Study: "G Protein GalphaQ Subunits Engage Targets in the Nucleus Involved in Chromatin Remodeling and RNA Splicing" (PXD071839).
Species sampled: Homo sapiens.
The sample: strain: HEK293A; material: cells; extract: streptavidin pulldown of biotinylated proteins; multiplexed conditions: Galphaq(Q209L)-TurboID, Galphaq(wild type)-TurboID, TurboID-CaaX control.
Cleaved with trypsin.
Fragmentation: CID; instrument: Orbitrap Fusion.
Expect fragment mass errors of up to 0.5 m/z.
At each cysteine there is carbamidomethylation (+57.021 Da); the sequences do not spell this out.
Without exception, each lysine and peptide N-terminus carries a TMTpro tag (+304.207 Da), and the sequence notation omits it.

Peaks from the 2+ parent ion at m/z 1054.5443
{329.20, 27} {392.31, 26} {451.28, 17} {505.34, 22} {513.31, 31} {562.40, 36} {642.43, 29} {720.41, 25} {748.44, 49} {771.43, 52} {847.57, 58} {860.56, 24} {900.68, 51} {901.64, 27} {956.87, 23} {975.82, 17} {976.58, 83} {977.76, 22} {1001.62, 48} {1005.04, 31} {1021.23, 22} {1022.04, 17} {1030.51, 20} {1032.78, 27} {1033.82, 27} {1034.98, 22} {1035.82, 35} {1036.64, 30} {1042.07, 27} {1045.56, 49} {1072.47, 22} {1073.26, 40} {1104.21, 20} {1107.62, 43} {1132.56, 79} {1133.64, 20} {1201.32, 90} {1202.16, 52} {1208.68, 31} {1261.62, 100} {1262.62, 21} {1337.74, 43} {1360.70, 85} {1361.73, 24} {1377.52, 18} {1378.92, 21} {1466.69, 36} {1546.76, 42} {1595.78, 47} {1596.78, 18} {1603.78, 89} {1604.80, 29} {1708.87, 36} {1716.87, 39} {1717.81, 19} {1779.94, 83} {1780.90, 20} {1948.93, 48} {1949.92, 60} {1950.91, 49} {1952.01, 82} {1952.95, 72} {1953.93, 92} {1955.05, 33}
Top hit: SLGWVEMTEEELAPGR (confidence 0.99)
Theoretical neutral mass: 2107.0580 Da; Matched intensity: 60%; Cleavages seen: 13 of 15; Protein: Amyloid beta precursor protein binding family B member 1 (APBB1, O00213); Residues: 374-389; Species: Homo sapiens; Residues the ladder does not order: P14-R16
Ions assigned: y11 at 1261.62, y14 at 1603.78, y12 at 1360.70, b13 at 1779.94, b6 at 976.58, y10 at 1132.56, b5 at 847.57, y7 at 771.43, y8 at 900.68, parent-18^2 at 1045.56, b4 at 748.44, y9 at 1001.62, b11 at 1595.78, b9 at 1337.74, b7 at 1107.62, y13 at 1546.76, y15 at 1716.87, b3 at 562.40, b10 at 1466.69, b12 at 1708.87, b8 at 1208.68, y5 at 513.31, y6 at 642.43, y14+i at 1604.80, y3 at 329.20, y8+i at 901.64, b1 at 392.31, a4 at 720.41, y12+i at 1361.73, b6+i at 977.76, b2 at 505.34, y11+i at 1262.62, y10+i at 1133.64, b13+i at 1780.90, y15+i at 1717.81, b11+i at 1596.78